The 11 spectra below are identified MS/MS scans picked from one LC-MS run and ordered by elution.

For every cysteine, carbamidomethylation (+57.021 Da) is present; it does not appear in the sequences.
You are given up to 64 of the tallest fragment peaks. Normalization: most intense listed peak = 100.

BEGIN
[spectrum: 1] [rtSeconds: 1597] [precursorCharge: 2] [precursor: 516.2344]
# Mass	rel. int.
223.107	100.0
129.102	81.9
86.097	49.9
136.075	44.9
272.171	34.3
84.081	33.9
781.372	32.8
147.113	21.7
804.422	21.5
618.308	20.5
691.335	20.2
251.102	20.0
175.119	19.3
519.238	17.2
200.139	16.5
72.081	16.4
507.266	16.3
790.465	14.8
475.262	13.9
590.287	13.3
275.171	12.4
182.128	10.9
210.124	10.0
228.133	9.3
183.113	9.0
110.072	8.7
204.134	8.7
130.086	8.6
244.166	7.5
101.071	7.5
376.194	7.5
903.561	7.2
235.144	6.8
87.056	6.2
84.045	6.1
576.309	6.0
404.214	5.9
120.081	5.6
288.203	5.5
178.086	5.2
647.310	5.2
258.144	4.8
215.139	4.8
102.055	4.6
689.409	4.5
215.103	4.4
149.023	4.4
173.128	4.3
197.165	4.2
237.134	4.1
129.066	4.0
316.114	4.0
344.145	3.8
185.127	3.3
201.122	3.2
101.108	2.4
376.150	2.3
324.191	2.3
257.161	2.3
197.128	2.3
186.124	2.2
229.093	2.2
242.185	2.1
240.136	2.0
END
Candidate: SYYVDEAGK, 0.90
Precursor error: -6.3 ppm
Species: Nasonia vitripennis
Fragment ions: {"y(1)": 147.11, "y(2)": 204.13, "y(3)": 275.17, "y(4)": 404.21, "y(5)": 519.24, "y(6)": 618.31, "y(7)": 781.37, "b(2)": 251.10, "y(1)-H2O": 129.10, "y(1)-NH3": 130.09, "y(2)-H2O": 186.12, "y(3)-H2O": 257.16, "y(3)-NH3": 258.14, "a(2)": 223.11, "internal DEA": 316.11, "internal VDE": 344.15, "imm. V": 72.08, "imm. E-H2O": 84.05, "imm. K-NH3": 84.08, "imm. K": 101.11, "imm. E": 102.06, "imm. Y": 136.08}
Looks chimeric with: QVLTDVSNR, 2+, precursor 516.28. Ions: y(1) 175.12, b(2) 228.13, y(3) 376.19, y(4) 475.26, y(5) 590.29, y(6) 691.34, y(7) 804.42

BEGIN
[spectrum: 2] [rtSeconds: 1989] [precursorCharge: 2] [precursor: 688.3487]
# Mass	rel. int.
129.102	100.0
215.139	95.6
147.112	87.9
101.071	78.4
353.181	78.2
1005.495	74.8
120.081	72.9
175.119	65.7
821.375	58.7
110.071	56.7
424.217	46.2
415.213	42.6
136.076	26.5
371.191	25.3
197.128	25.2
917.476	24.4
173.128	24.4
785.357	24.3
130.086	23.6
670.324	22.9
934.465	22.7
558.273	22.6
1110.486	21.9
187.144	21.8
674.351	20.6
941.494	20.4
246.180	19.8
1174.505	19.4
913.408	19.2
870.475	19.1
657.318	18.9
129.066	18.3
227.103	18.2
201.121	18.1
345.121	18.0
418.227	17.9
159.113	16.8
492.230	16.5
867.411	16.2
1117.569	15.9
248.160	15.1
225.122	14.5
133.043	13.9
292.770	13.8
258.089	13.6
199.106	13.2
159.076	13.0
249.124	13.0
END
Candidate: EIQALM(ox)QQGDVK, 0.99
Precursor error: +1.1 ppm
Species: Nasonia vitripennis
Fragment ions: {"y(1)": 147.11, "y(2)": 246.18, "y(4)": 418.23, "y(6)": 674.35, "y(7)": 821.38, "y(8)": 934.47, "y(9)": 1005.50, "b(3)": 371.19, "y(1)-H2O": 129.10, "y(1)-NH3": 130.09, "y(6)-NH3": 657.32, "y(9)-CH4SO": 941.49, "y(10)-H2O^2+": 558.27, "b(2)-H2O": 225.12, "b(3)-H2O": 353.18, "b(4)-H2O": 424.22, "a(2)": 215.14, "imm. Q": 101.07}

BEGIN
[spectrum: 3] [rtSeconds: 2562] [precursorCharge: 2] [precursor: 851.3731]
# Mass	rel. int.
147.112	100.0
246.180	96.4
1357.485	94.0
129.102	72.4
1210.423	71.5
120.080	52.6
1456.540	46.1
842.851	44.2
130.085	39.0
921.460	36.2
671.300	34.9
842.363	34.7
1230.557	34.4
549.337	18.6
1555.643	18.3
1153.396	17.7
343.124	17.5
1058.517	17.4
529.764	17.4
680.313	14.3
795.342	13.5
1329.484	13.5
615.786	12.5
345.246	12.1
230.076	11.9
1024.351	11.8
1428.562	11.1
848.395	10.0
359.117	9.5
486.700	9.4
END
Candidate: (ac)-ANDEGDHNEEGFVVK, 0.99
Precursor error: +2.3 ppm
Species: Nasonia vitripennis
Fragment ions: {"y(1)": 147.11, "y(2)": 246.18, "y(3)": 345.25, "y(5)": 549.34, "y(8)": 921.46, "y(9)": 1058.52, "y(9)^2+": 529.76, "y(11)": 1230.56, "y(11)^2+": 615.79, "y(12)^2+": 680.31, "b(3)": 343.12, "b(9)": 1024.35, "b(10)": 1153.40, "b(11)": 1210.42, "b(12)": 1357.49, "b(13)": 1456.54, "b(14)": 1555.64, "y(1)-H2O": 129.10, "y(1)-NH3": 130.09, "y(12)-H2O^2+": 671.30, "a(12)": 1329.48, "a(13)": 1428.56, "p-H2O^2+": 842.36, "p-NH3^2+": 842.85, "internal ND": 230.08, "internal NDE": 359.12, "imm. F": 120.08}

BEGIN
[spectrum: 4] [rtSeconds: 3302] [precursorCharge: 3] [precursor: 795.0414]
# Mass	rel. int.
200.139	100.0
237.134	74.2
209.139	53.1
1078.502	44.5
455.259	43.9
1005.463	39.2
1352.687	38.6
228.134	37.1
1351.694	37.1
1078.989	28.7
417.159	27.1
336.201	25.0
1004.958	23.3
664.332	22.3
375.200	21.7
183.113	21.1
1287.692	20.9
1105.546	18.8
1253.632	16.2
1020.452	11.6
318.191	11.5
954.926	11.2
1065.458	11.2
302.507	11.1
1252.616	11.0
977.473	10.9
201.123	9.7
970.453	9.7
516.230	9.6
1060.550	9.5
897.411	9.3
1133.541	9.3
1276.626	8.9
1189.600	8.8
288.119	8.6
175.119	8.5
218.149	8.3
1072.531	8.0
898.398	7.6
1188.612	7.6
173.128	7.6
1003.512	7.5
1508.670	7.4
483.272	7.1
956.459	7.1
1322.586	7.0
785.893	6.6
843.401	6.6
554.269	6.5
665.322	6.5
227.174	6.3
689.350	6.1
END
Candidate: NLFTNTALADEKSDECENIAK, 0.90
Precursor error: +0.6 ppm
Species: Nasonia vitripennis
Fragment ions: {"y(2)": 218.15, "y(9)": 1065.46, "y(11)": 1322.59, "y(13)": 1508.67, "y(16)^2+": 897.41, "y(18)^2+": 1004.96, "y(19)^2+": 1078.50, "b(2)": 228.13, "b(3)": 375.20, "y(2)-NH3": 201.12, "a(2)": 200.14, "y(18)^2+ isotope": 1005.46}
Looks chimeric with: HVVFGAVVDGM(ox)DVVK, 2+, precursor 794.42. Ions: b(2) 237.13, b(3) 336.20, b(4) 483.27, y(6) 664.33, y(12) 1252.62, y(13) 1351.69

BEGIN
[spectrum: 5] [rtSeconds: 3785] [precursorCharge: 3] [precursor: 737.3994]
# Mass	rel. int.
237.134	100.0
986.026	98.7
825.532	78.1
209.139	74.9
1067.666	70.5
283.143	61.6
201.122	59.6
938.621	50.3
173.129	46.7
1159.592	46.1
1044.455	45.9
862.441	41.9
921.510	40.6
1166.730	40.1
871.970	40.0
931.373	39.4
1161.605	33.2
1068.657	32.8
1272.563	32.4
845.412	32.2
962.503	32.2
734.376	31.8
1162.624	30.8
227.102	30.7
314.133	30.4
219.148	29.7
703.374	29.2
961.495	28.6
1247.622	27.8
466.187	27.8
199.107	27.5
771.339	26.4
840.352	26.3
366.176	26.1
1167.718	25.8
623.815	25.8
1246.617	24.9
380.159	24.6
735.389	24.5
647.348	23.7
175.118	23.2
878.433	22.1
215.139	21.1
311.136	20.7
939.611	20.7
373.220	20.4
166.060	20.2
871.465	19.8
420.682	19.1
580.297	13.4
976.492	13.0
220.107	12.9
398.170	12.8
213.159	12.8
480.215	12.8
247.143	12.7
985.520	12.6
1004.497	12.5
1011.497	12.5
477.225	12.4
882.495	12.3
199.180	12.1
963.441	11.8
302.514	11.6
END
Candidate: HVAGDYQCLVEIGAARPLIK, 0.90
Precursor error: +3.9 ppm
Species: Nasonia vitripennis
Fragment ions: {"y(8)": 825.53, "y(9)": 938.62, "y(10)": 1067.67, "y(11)": 1166.73, "b(2)": 237.13, "b(5)": 480.22, "b(7)": 771.34, "b(8)": 931.37, "b(8)^2+": 466.19, "b(9)": 1044.46, "b(11)": 1272.56, "a(2)": 209.14}

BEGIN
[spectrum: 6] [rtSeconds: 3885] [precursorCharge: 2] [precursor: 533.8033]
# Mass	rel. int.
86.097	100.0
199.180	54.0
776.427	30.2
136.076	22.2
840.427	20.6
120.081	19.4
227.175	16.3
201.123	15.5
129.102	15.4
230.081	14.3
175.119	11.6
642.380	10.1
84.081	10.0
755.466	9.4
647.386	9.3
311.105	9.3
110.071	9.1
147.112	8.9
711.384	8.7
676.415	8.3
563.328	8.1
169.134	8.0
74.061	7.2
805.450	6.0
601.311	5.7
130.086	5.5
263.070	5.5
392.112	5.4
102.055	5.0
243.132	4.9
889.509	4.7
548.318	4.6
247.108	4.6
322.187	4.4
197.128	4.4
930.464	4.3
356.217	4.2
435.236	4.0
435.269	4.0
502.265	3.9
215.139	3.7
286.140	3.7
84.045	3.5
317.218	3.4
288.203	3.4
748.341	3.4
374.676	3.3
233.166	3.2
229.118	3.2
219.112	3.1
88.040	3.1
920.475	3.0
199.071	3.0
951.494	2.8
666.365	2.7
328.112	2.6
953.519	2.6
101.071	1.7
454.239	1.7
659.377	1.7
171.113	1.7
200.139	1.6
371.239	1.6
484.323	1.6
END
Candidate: IIEYLLM(ox)R, 0.99
Precursor error: +2.6 ppm
Species: Nasonia vitripennis
Fragment ions: {"y(1)": 175.12, "y(3)": 435.24, "y(4)": 548.32, "y(5)": 711.38, "y(6)": 840.43, "y(7)": 953.52, "b(2)": 227.18, "b(3)": 356.22, "y(3)-CH4SO": 371.24, "y(4)-CH4SO": 484.32, "y(5)-CH4SO": 647.39, "y(6)-CH4SO": 776.43, "y(7)-CH4SO": 889.51, "a(2)": 199.18, "internal IE-CO": 215.14, "internal IE": 243.13, "imm. E-H2O": 84.05, "imm. L/I": 86.10, "imm. E": 102.06, "imm. Y": 136.08}
Looks chimeric with: M(ox)DELQLFR, 2+, precursor 534.26. Ions: b(2) 263.07, y(2) 322.19, b(3) 392.11, y(3) 435.27, y(4) 563.33, y(5) 676.42, y(6) 805.45, y(7) 920.48

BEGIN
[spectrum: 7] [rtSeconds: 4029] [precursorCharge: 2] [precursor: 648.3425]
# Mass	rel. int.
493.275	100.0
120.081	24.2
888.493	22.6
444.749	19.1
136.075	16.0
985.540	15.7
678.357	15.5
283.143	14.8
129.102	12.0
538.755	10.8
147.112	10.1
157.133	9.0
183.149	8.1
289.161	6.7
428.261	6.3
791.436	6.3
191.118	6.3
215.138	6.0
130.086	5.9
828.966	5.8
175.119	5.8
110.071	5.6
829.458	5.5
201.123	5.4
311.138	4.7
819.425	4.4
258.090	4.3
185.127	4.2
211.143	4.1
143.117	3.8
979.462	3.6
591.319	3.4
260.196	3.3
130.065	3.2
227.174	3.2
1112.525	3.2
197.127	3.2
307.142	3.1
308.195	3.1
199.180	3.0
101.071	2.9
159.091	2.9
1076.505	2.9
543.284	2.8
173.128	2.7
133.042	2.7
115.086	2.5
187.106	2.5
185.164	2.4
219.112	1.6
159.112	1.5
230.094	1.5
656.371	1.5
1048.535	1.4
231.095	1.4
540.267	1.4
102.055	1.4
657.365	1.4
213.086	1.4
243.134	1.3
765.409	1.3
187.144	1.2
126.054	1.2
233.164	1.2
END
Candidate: FYPPISYPVGR, 0.99
Precursor error: -0.4 ppm
Species: Nasonia vitripennis
Fragment ions: {"y(1)": 175.12, "y(4)": 428.26, "y(5)": 591.32, "y(6)": 678.36, "y(7)": 791.44, "y(8)": 888.49, "y(8)^2+": 444.75, "y(9)": 985.54, "y(9)^2+": 493.28, "b(2)": 311.14, "a(2)": 283.14, "internal IS-CO": 173.13, "internal PI-CO": 183.15, "internal PV": 197.13, "internal IS": 201.12, "internal PI": 211.14, "internal PPI": 308.20, "imm. F": 120.08, "imm. Y": 136.08}

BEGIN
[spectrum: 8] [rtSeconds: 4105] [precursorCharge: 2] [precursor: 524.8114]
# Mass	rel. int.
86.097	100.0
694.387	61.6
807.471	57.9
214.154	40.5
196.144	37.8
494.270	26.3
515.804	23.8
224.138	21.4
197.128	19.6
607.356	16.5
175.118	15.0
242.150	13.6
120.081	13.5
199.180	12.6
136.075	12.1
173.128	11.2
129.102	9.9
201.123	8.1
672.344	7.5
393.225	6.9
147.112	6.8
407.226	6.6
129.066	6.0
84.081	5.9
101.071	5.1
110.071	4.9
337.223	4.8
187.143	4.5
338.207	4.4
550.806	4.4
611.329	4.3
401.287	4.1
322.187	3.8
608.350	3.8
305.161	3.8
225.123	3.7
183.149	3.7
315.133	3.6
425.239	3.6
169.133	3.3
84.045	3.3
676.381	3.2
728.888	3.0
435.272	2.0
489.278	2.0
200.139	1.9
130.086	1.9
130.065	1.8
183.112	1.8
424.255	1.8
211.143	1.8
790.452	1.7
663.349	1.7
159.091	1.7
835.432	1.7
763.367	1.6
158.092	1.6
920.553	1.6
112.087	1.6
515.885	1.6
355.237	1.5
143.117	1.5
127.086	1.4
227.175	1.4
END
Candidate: QIISLTAFR, 0.99
Precursor error: +0.5 ppm
Species: Nasonia vitripennis
Fragment ions: {"y(1)": 175.12, "y(2)": 322.19, "y(3)": 393.23, "y(4)": 494.27, "y(5)": 607.36, "y(6)": 694.39, "y(7)": 807.47, "y(8)": 920.55, "b(2)": 242.15, "b(3)": 355.24, "y(1)-NH3": 158.09, "y(2)-NH3": 305.16, "y(6)-H2O": 676.38, "y(7)-NH3": 790.45, "b(2)-H2O": 224.14, "b(2)-NH3": 225.12, "b(3)-H2O": 337.22, "b(3)-NH3": 338.21, "b(4)-H2O": 424.26, "b(4)-NH3": 425.24, "a(1)": 101.07, "a(2)": 214.15, "p-H2O^2+": 515.80, "internal IS-CO": 173.13, "internal IS-H2O": 183.11, "internal II-CO": 199.18, "internal IS": 201.12, "internal II": 227.18, "imm. Q-NH3": 84.05, "imm. L/I": 86.10, "imm. R-NH3": 112.09, "imm. F": 120.08}

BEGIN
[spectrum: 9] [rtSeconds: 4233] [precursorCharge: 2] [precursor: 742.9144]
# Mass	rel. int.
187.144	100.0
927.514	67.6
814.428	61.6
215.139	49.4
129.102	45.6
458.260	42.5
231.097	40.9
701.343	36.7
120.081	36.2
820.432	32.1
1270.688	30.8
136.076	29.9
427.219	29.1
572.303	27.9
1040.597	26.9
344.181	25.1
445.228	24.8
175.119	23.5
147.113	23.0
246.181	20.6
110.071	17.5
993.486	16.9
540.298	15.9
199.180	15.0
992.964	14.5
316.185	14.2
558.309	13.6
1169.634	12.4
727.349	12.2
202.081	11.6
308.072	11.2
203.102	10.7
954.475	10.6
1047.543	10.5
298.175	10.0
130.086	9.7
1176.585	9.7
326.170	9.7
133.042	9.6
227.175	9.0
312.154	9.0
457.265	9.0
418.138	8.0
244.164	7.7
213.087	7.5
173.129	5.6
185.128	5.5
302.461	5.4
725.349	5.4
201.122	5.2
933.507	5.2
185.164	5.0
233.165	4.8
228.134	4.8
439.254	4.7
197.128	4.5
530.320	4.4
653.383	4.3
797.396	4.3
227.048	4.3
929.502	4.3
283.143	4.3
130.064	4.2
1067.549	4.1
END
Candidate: TITEIILENPDVK, 0.99
Precursor error: +0.6 ppm
Species: Nasonia vitripennis
Fragment ions: {"y(1)": 147.11, "y(2)": 246.18, "y(4)": 458.26, "y(5)": 572.30, "y(6)": 701.34, "y(7)": 814.43, "y(8)": 927.51, "y(9)": 1040.60, "y(10)": 1169.63, "y(11)": 1270.69, "b(2)": 215.14, "b(3)": 316.19, "b(4)": 445.23, "b(5)": 558.31, "y(1)-H2O": 129.10, "y(1)-NH3": 130.09, "y(3)-NH3": 344.18, "y(7)-NH3": 797.40, "b(2)-H2O": 197.13, "b(3)-H2O": 298.18, "b(4)-H2O": 427.22, "b(5)-H2O": 540.30, "b(6)-H2O": 653.38, "a(2)": 187.14, "a(5)": 530.32, "internal II-CO": 199.18, "internal TE-CO": 203.10, "internal PD": 213.09, "internal II": 227.18, "internal TE": 231.10, "internal PDV": 312.15, "internal ITEI": 457.27}

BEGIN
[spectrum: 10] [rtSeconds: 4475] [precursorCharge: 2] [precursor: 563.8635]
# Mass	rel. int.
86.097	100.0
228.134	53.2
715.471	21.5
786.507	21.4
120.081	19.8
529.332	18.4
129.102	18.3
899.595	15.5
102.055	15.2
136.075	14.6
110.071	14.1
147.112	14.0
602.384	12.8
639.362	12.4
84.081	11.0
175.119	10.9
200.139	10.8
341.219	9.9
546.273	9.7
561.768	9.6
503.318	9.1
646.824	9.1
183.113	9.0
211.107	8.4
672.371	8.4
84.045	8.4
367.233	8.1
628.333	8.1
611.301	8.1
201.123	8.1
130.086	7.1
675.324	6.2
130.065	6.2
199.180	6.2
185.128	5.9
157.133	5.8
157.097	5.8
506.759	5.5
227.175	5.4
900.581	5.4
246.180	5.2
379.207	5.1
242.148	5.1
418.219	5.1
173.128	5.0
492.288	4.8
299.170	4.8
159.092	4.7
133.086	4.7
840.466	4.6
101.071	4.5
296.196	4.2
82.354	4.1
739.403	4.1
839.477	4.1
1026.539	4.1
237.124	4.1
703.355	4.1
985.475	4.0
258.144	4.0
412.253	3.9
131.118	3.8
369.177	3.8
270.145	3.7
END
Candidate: LNLALVTGVVK, 0.99
Precursor error: +0.3 ppm
Species: Nasonia vitripennis
Fragment ions: {"y(1)": 147.11, "y(2)": 246.18, "y(5)": 503.32, "y(6)": 602.38, "y(7)": 715.47, "y(8)": 786.51, "y(9)": 899.60, "b(2)": 228.13, "b(3)": 341.22, "b(4)": 412.25, "y(1)-H2O": 129.10, "y(1)-NH3": 130.09, "b(2)-NH3": 211.11, "a(2)": 200.14, "internal LA-CO": 157.13, "internal VT-CO": 173.13, "internal VT-H2O": 183.11, "internal LA": 185.13, "internal VT": 201.12, "internal VTG": 258.14, "internal NLA": 299.17, "imm. K-NH3": 84.08, "imm. L/I": 86.10}
Looks chimeric with: VGETVFIFGR, 2+, precursor 562.81. Ions: b(2) 157.10, y(1) 175.12, y(3) 379.21, y(4) 492.29, y(5) 639.36, y(7) 839.48

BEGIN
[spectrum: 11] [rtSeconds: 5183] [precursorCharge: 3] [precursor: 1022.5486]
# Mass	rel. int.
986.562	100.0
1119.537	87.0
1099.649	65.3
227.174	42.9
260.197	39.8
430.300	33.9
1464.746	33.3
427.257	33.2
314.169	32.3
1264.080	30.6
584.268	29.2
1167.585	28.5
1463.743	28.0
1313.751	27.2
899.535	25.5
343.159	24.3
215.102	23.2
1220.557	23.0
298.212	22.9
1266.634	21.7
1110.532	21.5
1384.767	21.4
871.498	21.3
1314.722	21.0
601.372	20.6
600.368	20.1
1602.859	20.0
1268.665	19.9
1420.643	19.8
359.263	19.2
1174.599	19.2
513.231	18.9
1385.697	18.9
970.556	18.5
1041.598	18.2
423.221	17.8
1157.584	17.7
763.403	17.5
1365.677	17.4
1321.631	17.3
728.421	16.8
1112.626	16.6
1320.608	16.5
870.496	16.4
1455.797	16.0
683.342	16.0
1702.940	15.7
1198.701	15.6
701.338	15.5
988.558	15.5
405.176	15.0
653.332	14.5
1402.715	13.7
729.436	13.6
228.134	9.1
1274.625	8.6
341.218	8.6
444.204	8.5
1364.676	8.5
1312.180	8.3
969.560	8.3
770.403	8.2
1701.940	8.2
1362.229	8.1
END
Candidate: DVQTSAVGQDLHLVFAADVLSNNQIAVLK, 0.99
Precursor error: +1.5 ppm
Species: Nasonia vitripennis
Fragment ions: {"y(2)": 260.20, "y(3)": 359.26, "y(4)": 430.30, "y(8)": 899.54, "y(9)": 986.56, "y(10)": 1099.65, "y(11)": 1198.70, "y(12)": 1313.75, "y(13)": 1384.77, "y(14)": 1455.80, "y(14)^2+": 728.42, "y(15)": 1602.86, "y(16)": 1701.94, "y(26)^2+": 1362.23, "b(2)": 215.10, "b(3)": 343.16, "b(4)": 444.20, "b(7)": 701.34, "b(13)": 1364.68, "b(14)": 1463.74, "b(5)-H2O": 513.23, "b(6)-H2O": 584.27, "b(7)-H2O": 683.34, "internal VQ": 228.13, "internal FAAD": 405.18, "b(14) isotope": 1464.75, "y(16) isotope": 1702.94}

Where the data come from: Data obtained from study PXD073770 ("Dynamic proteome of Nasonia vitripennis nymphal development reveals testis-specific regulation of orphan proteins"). The material is from Nasonia vitripennis. Proteins were subjected to digestion with trypsin. Spectrometer: Q Exactive HF.